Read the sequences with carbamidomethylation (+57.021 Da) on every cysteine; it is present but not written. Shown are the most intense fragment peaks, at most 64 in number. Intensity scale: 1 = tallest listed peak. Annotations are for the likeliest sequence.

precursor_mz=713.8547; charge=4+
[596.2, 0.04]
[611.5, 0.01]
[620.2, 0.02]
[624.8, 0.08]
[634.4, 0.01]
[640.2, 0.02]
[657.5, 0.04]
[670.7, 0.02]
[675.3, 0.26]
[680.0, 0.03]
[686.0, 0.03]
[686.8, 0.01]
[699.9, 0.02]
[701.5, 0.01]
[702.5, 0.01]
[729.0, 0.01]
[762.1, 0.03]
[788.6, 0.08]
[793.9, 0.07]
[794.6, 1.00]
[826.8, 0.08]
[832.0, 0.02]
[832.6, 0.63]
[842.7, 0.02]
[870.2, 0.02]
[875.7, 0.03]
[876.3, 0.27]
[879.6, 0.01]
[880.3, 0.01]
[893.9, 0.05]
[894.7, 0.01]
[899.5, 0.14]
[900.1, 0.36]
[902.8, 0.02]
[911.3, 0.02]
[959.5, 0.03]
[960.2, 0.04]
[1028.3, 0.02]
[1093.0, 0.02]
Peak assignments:
- y17++, 911.3
- y18++, 959.5
- y19++, 1028.3
- y25+++, 899.5
Best candidate: GVAMNPVEHPHGGGNHQHIGHASTVRR
Confidence in the match: probable, 90%
Modified residues: none | Elemental formula: C119H186N46O35S | Monoisotopic mass: 2851.3909 Da | Intensity explained: 6% | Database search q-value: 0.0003 | Source protein: Os12g0567700 protein (Os12g0567700, A3CIJ6) | Location: 201-227 | Neutral mass: 2851.390 Da | Order taken from the database: G1-V2, A3-E8, H11-R27

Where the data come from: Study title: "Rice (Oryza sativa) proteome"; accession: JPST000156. The material is from Oryza sativa. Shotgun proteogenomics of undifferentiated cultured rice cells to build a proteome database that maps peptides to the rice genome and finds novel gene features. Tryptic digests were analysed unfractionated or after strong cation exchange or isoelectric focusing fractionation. Sample details: material: undifferentiated cultured cells; extract: tryptic digest. Digestion protease: trypsin. Spectra from LTQ Orbitrap. Fragment masses are of low resolution, good to about 0.5 m/z.